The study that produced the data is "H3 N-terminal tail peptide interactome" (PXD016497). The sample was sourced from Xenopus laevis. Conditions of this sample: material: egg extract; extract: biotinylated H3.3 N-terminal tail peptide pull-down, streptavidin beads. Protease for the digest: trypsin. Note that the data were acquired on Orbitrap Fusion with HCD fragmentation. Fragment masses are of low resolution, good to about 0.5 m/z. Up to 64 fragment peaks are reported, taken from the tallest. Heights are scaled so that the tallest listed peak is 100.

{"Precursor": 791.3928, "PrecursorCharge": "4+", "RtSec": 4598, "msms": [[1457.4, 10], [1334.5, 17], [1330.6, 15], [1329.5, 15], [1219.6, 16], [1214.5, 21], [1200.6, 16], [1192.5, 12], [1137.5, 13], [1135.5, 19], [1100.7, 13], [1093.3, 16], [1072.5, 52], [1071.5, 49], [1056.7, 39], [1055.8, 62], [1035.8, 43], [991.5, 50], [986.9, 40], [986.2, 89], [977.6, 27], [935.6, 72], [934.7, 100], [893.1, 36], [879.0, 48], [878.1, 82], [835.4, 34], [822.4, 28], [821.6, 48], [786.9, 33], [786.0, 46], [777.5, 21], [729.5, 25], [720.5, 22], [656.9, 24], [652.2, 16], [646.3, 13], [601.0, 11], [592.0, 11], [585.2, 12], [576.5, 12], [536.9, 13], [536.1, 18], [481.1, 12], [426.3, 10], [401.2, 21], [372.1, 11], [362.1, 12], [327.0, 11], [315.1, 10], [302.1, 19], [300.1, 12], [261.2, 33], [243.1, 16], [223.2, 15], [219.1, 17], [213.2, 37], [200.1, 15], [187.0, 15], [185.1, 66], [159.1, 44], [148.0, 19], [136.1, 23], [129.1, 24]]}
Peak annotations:
y9	1071.5
y10	1200.6
y10++	601.0
y11	1329.5
y12++	729.5
y13++	786.0
y14++	835.4
y15++	893.1
y16++	986.2
y17++	1035.8
y19++	1135.5
y21++	1214.5
b2	213.2
b3	300.1
b11	1093.3
b12	1192.5
y1-H2O	129.1
a2	185.1
imm. Y	136.1
imm. W	159.1
y11 isotope	1330.6
Proposed peptides:
  LVSASYDGTAQVWDVLQEEPLSNYRGHK [very likely]
Chemical formula: C140H212N38O46; Matched intensity: 36%; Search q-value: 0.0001; Order not shown by the fragments: L1-V2, A4-D7, G8-T9, A10-Q11, P20-K28